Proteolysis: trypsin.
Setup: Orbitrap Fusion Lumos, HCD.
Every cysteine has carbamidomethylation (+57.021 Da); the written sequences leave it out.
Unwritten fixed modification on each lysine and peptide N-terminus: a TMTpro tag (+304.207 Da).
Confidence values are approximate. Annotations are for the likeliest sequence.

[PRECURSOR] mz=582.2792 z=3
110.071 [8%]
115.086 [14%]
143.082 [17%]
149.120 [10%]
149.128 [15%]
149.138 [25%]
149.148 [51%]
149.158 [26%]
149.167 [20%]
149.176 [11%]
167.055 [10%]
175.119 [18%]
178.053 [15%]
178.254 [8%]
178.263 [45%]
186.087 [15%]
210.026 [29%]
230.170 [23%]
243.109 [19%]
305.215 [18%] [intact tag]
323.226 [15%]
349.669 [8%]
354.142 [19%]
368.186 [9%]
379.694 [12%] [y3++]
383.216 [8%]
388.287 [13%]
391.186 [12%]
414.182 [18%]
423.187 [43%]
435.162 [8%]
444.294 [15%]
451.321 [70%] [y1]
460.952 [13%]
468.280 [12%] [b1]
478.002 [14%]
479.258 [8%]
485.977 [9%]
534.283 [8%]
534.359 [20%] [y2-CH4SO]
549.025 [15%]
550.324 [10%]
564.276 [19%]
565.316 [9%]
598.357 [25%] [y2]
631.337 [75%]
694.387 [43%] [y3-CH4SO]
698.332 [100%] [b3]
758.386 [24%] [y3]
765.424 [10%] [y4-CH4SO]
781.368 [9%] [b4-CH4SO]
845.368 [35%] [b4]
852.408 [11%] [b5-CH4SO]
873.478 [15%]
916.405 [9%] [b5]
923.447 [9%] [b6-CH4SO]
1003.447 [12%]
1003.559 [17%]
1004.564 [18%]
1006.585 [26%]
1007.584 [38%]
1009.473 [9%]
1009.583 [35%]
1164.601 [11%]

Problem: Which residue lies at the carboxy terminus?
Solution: Lysine, symbol K.

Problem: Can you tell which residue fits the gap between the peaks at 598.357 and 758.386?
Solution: With a residue mass of 160.031, cysteine (C) with carbamidomethylation matches the gap of 160.029.

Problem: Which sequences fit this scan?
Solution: YDDM[+15.9949]AACM[+15.9949]K - high, 99%

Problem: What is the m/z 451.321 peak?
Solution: At m/z 451.321 the ion is y1, which denotes the last residue (K), charge 1+.

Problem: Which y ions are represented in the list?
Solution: y1, y2 and y3.

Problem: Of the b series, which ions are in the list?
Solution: b1, b3, b4 and b5.